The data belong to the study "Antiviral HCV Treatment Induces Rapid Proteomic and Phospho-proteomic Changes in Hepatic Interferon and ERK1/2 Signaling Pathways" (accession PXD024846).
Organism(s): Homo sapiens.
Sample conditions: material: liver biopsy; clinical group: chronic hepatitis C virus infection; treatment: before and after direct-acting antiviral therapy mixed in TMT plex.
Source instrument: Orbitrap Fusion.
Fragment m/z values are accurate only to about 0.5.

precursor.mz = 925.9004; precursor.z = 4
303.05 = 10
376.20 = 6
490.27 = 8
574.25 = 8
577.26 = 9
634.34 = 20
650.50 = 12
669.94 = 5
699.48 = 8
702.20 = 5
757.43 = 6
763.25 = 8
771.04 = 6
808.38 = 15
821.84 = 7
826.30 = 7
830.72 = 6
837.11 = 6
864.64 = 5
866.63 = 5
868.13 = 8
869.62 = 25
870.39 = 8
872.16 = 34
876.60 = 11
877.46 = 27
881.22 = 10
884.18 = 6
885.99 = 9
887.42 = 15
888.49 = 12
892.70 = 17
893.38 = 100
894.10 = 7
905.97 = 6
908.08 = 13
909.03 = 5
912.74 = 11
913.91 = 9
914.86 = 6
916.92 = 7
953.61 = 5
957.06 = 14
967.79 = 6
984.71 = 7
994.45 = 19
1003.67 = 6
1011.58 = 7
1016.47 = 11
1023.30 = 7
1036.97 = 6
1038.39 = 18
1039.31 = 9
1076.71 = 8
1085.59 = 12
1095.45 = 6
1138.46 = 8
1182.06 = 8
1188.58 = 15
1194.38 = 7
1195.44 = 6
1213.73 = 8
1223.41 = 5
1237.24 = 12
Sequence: (tmt)-STGVSFWTQDSDENEQEQQS(ph)DTEEGSNK(tmt)
Probability: 60%
Alternatives: (tmt)-STGVSFWTQDSDENEQEQQSDT(ph)EEGSNK(tmt), probability 35%
Same sequence; the site is what is uncertain.
Species: Homo sapiens
Neutral mass: 3699.572 Da
Interpreted peaks, taking the likeliest candidate: [(376.20, "y1"), (490.27, "y2"), (574.25, "b4"), (577.26, "y3"), (634.34, "y4"), (763.25, "y5"), (808.38, "b6"), (892.70, "b14²⁺"), (957.06, "b15²⁺"), (994.45, "b7"), (1016.47, "y15²⁺"), (1085.59, "b17²⁺"), (1095.45, "b8"), (1138.46, "y17²⁺"), (1182.06, "y18²⁺"), (1213.73, "b19²⁺")]